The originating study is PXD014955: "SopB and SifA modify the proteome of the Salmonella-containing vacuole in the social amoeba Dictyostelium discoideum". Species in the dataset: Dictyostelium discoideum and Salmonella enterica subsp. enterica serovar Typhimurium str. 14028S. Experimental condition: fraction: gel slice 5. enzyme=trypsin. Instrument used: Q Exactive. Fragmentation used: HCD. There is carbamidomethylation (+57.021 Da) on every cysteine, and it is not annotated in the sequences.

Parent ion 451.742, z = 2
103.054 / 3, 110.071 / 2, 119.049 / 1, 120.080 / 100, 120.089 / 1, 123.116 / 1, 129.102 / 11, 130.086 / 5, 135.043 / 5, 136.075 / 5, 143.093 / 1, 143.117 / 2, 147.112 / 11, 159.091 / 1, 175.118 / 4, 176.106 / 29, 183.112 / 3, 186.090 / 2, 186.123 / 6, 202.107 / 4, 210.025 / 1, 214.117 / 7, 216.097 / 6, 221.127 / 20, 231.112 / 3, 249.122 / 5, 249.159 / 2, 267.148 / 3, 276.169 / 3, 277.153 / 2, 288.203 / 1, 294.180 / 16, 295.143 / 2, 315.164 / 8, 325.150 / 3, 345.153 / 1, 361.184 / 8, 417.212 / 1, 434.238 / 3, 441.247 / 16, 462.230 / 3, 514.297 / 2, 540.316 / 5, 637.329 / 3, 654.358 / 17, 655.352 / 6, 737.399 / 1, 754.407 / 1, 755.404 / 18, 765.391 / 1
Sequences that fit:
#1 FTNVFFK (prob. 0.99)
Formula: C46H63N9O10; Theoretical neutral mass: 901.4698 Da; Explained intensity: 78%; Protein match: Polyadenylate-binding protein 1-A (pabpc1A, Q54BM2); Taxon: Dictyostelium discoideum; Measured neutral mass: 901.469 Da; Order taken from the database: none
Interpreted peaks:
immonium F	120.080
a2	221.127
y6	755.404
y5	654.358
y3	441.247
y2	294.180
y1-H2O	129.102
y1	147.112
internal NVF	361.184
internal TNV	315.164
internal NV	214.117
internal TN	216.097
internal NV-CO	186.123
y1-NH3	130.086
y4	540.316
b2	249.122
b2-H2O	231.112
internal FF-CO	267.148
b4	462.230
y2-H2O	276.169
a4	434.238
y5-NH3	637.329
internal FF	295.143
y2-NH3	277.153
b3-H2O	345.153
y6-H2O	737.399